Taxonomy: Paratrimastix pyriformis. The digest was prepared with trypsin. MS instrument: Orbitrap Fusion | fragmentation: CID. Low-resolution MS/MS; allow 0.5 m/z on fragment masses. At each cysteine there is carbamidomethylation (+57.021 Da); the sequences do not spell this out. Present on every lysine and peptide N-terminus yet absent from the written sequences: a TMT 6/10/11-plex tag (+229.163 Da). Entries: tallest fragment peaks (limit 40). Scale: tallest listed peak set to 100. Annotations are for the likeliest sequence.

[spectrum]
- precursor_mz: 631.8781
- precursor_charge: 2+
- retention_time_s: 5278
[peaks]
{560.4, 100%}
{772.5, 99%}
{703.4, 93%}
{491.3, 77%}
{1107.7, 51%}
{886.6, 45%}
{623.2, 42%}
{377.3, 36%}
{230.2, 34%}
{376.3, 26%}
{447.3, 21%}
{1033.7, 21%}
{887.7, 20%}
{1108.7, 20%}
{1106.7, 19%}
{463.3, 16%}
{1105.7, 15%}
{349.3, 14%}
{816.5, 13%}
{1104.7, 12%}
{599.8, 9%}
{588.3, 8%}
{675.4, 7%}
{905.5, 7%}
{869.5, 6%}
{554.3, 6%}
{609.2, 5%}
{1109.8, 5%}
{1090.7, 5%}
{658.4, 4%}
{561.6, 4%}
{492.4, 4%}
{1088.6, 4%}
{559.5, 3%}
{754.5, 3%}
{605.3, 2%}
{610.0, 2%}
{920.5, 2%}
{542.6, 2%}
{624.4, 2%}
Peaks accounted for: 349.3 (a1) | 376.3 (y1) | 377.3 (b1) | 447.3 (y2) | 463.3 (a2) | 491.3 (b2) | 492.4 (b2+i) | 560.4 (a3 or y3) | 588.3 (b3) | 623.2 (p-H2O^2) | 658.4 (y4-NH3) | 703.4 (b4) | 754.5 (y5-H2O) | 772.5 (y5) | 816.5 (b5) | 886.6 (y6) | 887.7 (y6+i)
Peptide: FNPDLAK 0.99
Elemental formula: C53[13C]8H97N11[15N]2O15
Monoisotopic mass: 1261.7436 Da
Bond coverage: 6 of 6
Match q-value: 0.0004
From protein: Pyruvate:ferredoxin oxidoreductase (PAPYR_7937, A0ABQ8UEB4)
Protein positions: 1126-1132
Protein's organism: Paratrimastix pyriformis
Order taken from the database: none